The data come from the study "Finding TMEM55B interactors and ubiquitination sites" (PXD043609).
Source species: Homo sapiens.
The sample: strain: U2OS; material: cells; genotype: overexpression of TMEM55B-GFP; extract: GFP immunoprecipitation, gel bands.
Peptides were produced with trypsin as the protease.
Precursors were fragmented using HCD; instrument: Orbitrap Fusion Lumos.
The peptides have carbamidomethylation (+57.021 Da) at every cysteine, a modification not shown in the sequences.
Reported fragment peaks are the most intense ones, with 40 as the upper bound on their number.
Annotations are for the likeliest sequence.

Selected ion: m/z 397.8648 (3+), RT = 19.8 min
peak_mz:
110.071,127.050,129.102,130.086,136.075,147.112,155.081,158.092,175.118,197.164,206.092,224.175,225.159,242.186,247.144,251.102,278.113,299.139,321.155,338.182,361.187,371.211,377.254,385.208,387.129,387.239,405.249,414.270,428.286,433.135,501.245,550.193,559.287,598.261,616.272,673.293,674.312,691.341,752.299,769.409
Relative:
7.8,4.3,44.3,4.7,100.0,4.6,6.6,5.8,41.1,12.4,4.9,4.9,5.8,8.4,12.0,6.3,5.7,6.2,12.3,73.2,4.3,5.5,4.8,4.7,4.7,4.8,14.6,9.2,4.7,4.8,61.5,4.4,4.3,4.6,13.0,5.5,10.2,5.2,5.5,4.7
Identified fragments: 136.075 imm(Y), 158.092 y1-17, 175.118 y1, 224.175 b2-18, 225.159 b2-17, 242.186 b2, 278.113 YN internal, 321.155 y2-17, 338.182 y2, 377.254 a3, 387.239 b3-18, 405.249 b3, 501.245 y3, 559.287 b5-17, 598.261 y4-18, 616.272 y4, 673.293 y5, 674.312 b6-17, 691.341 b6
Best hit: KIYNGDYYR (prob. 0.99)
Theoretical neutral mass: 1190.5720 Da | Precursor error: +0.5 ppm | Explained intensity: 70% | Cleavages seen: 7 of 8 | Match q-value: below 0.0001 | Protein match: Tyrosine-protein kinase receptor UFO (AXL, P30530) | Position in protein: 696-704 | Protein's organism: Homo sapiens | Stretches of unproven order: K1-I2